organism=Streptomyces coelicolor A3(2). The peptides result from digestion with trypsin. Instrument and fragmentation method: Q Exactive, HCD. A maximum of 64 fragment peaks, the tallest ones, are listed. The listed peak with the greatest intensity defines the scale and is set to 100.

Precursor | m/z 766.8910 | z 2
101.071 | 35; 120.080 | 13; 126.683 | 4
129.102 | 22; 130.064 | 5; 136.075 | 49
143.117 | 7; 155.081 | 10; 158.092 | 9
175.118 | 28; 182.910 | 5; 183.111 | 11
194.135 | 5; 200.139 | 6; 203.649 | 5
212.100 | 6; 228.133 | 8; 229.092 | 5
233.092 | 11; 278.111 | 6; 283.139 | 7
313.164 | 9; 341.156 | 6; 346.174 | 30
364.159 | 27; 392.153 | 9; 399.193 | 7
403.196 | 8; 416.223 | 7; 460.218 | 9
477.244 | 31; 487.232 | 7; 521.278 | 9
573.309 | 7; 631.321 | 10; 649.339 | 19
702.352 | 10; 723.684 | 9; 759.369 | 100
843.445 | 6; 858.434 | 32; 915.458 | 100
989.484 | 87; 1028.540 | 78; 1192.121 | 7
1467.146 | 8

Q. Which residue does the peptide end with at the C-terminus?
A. Arginine, symbol R.

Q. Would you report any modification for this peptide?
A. None.

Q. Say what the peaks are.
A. y1 +R 175.118; y4 +SGP 416.223; y8 702.352; y9 +G 759.369; y10 +V 858.434; y11 +G 915.458; y12 +L 1028.540; b3 +GGY 278.111; b5 +GG 392.153; y1-17 158.092; y4-17 399.193; b6-18 487.232; a5 364.159; internal GP 155.081; internal GGI 228.133; immonium Y 136.075

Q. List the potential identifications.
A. GGYGGILGVGAGSASGPR
Confidence in the match: secure

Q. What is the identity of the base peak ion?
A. m/z 759.369 is due to y9, that is, the last 9 residues (GAGSASGPR), charge 1+.

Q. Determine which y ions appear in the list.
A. y1, y4, y8, y9, y10, y11 and y12.

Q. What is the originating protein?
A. Probable cytosol aminopeptidase (pepA, Q9S2Q7), residues 242 to 259.